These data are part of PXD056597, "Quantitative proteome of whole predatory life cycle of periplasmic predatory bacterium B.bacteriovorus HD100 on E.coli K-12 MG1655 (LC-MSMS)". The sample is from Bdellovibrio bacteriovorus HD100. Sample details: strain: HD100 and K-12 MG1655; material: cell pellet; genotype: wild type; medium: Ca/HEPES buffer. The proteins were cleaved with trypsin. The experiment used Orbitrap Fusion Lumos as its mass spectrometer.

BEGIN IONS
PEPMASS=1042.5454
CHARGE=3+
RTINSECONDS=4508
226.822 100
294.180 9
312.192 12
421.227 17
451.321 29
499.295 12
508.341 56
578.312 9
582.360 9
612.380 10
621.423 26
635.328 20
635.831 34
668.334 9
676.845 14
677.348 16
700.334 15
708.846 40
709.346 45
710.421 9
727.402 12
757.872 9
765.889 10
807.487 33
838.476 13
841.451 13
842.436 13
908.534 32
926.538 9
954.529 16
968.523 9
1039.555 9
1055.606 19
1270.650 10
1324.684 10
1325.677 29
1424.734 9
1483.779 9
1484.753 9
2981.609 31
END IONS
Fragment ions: y2 508.34; b10++ 13C 709.35; b10++ 708.85; y5 807.49; y6 908.53; y1 451.32; y3 621.42; b9++ 635.33; y7 1055.61; b5++ 421.23; b6 954.53; b10-NH3++ 700.33; b5 841.45; b4 727.40; b2 499.30; b3 612.38; y12 1483.78; b8++ 578.31; a6 926.54
Assignment: [TMTpro]-GHLDNISNNM[Oxidation]LLGADNAFTGEIGK[TMTpro] - firm
Chemical formula: C122[13C]14H219N33[15N]4O44S; Theoretical neutral mass: 3124.6108 Da; Error: +1.1 ppm; Explained intensity: 53%; Bonds covered: 15 of 23; Protein: Aconitate hydratase A (leuC, Q6MJJ3); Order not shown by the fragments: G1-H2, S7-N8, G13-A17, G20-E21